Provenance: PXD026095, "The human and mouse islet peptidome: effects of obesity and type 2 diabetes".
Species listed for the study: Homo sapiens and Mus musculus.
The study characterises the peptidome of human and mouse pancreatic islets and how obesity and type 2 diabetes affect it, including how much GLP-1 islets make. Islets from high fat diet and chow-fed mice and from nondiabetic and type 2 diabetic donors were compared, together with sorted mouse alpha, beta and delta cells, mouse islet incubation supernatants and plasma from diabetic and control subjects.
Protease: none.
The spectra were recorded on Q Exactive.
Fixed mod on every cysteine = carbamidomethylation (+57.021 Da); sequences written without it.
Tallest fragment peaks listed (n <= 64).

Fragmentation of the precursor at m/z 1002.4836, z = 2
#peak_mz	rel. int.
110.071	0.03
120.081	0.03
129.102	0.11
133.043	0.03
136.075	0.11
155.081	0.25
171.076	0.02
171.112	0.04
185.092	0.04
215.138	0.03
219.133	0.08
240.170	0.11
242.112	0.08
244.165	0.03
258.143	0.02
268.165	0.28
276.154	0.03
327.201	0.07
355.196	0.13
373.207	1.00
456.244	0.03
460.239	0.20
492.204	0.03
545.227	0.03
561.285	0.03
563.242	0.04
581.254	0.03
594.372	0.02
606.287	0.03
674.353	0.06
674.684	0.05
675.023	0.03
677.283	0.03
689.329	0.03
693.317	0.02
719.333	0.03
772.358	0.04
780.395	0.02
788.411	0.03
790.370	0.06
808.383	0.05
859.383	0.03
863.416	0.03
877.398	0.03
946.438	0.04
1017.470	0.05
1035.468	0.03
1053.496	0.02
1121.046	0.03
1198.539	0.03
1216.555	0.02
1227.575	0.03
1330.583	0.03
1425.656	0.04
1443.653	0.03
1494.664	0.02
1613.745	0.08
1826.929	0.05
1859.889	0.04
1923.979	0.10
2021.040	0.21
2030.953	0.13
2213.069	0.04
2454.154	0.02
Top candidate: TTSGYAGGLSSAYGGLTSPGLS
Confidence in the match: high
Not ruled out: none
PTMs: none
Chemical formula: C86H134N22O33
Precursor mass error: +2.1 ppm
Share of listed intensity explained: 62%
Backbone bonds with an ion: 9 of 21
Protein match: Keratin, type II cytoskeletal 8 (KRT8, P05787)
Protein's organism: Homo sapiens
Matched peaks:
Y immonium 136.075
int(PG) 155.081
int(GL) 171.112
b2-H2O 185.092
int(LT) 215.138
y2 219.133
int(SPG) 242.112
y3-H2O 258.143
int(PGL) 268.165
y3 276.154
y4-H2O 355.196
y4 373.207
y5 460.239
b5-H2O 492.204
y6 561.285
b6-H2O 563.242
b6 581.254
b8-H2O 677.283
y9 788.411
b9-H2O 790.370
b9 808.383
b10-H2O 877.398
b12-H2O 1035.468
b13-H2O 1198.539
b15 1330.583
b16-H2O 1425.656
b18-H2O 1613.745